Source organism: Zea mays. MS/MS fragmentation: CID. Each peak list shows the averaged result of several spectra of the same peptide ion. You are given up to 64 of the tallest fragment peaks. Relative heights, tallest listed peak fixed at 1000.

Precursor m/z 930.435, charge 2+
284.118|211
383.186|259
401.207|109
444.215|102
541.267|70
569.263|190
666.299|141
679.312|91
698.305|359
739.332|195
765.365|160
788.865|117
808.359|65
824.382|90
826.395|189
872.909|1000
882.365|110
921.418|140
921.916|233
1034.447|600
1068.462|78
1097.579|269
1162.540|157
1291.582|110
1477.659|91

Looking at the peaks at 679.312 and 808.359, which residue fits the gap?
The gap comes to 129.047. The residue that fits is glutamate (E), residue mass 129.043.

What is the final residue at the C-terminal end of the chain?
R = arginine.

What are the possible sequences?
DPAVWEKPEEFMPER, probability 99%

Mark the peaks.
284.118 b(3), 383.186 b(4), 401.207 y(3), 444.215 int. WEK, 541.267 a(5), 569.263 b(5), 679.312 y(5), 698.305 b(6), 739.332 y(11)^2+, 788.865 y(12)^2+, 808.359 y(6), 824.382 y(13)^2+, 826.395 b(7), 872.909 y(14)^2+, 921.418 parent-18^2+, 921.916 parent-17^2+, 1034.447 y(8), 1162.540 y(9), 1291.582 y(10), 1477.659 y(11)

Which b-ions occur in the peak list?
b3, b4, b5, b6 and b7.

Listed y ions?
y3, y5, y6, y8, y9, y10, y11, y12, y13 and y14.

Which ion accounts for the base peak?
m/z 872.909 is identified as y(14)^2+, representing the last 14 residues (PAVWEKPEEFMPER), charge 2+.